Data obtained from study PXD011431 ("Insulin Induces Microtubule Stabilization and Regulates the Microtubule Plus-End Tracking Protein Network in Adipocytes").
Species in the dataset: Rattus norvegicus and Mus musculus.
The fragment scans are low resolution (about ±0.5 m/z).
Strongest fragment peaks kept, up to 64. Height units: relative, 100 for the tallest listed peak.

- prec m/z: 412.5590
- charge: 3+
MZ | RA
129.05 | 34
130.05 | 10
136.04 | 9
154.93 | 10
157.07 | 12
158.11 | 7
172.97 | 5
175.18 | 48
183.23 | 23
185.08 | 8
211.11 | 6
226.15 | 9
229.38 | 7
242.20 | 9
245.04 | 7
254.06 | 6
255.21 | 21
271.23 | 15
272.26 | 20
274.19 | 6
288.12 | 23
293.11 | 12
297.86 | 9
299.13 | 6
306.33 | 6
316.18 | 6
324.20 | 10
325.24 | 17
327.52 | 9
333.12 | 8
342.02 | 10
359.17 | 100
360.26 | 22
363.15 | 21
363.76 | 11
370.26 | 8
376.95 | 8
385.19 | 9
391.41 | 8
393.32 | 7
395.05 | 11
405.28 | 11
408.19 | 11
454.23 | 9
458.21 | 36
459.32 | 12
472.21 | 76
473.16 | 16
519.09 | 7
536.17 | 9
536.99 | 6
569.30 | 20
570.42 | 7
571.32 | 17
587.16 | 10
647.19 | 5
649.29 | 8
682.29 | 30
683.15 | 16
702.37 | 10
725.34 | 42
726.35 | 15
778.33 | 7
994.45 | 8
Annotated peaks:
  175.18 y1
  288.12 y2
  359.17 y3
  472.21 y4
  569.30 y5
  370.26 y6(2+)
  254.06 b2
  157.07 y1-18
  325.24 b4-18(2+)
  129.05 a1
  226.15 a2
  360.26 y3 iso1
  473.16 y4 iso1
  570.42 y5 iso1
Hits:
  RPY(ph)K(ac)PIALR | 80%
  (ac)-RPY(ph)KPIALR | 20%
Localization is not certain.
Measured neutral mass: 1234.655 Da